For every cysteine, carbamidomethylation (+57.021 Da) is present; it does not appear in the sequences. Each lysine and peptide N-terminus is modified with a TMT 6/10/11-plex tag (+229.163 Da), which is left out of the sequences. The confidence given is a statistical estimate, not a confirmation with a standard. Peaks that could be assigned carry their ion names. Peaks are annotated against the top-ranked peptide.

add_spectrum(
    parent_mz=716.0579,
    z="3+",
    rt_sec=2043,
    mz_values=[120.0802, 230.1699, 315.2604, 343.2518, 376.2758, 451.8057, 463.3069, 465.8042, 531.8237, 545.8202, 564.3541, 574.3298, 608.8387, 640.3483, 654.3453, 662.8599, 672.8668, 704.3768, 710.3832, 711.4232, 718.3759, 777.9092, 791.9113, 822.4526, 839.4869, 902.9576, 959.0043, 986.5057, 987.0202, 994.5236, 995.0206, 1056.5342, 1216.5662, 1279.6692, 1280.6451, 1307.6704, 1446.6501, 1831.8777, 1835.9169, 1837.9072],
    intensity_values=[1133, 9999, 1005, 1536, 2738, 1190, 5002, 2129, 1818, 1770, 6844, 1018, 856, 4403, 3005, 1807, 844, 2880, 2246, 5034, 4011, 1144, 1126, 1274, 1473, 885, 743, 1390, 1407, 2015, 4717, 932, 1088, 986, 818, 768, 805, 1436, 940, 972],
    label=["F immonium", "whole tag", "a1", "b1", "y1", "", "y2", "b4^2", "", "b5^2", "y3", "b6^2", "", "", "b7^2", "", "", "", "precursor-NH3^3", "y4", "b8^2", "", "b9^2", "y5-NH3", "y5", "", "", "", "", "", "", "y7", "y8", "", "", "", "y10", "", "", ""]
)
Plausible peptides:
- LKTECGCQFTSK - very high, 99%
Precursor error: -0.6 ppm | From protein: Cullin-3 (CUL3, Q13618) | Protein positions: 458-469 | Species: Homo sapiens

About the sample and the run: Source organism: Homo sapiens. Recorded for this sample: strain: SaOS-2; material: osteosarcoma cells; tmt mix: MST4 overexpression and empty vector control, three replicates each. Digested with trypsin. Instrument: Orbitrap Fusion (fragmentation by HCD).